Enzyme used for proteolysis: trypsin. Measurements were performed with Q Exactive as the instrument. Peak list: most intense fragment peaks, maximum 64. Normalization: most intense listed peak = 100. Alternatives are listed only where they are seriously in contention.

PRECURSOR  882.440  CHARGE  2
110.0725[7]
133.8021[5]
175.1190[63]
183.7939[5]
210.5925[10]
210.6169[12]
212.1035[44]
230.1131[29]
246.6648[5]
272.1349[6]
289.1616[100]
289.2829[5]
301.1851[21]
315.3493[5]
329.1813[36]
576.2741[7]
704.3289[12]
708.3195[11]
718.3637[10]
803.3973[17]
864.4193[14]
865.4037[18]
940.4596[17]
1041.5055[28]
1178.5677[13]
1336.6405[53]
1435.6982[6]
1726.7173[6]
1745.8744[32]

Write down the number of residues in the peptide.
Length: 17 residues.

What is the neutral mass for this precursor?
From (m/z − 1.00728) × 2 we get 1762.865 Da.

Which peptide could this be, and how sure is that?
- ASAVVGTHTHVQTADNR (0.99)

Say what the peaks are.
y2 (289.1616), y1 (175.1190), y12 (1336.6405), b3-H2O (212.1035), b4 (329.1813), b3 (230.1131), y9 (1041.5055), a4 (301.1851), y8 (940.4596), y7 (803.3973), y10 (1178.5677), y6 (704.3289), y13^2 (718.3637), imm. H (110.0725), y5 (576.2741), y2-NH3 (272.1349), y13 (1435.6982)

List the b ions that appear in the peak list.
b3 and b4.

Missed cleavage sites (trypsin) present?
No site was missed.

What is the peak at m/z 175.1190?
The m/z 175.1190 peak is y1, meaning the last residue (R), charge 1+.

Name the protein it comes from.
2',3'-cyclic-nucleotide 2'-phosphodiesterase (ymdB, O31775), residues 168 to 184.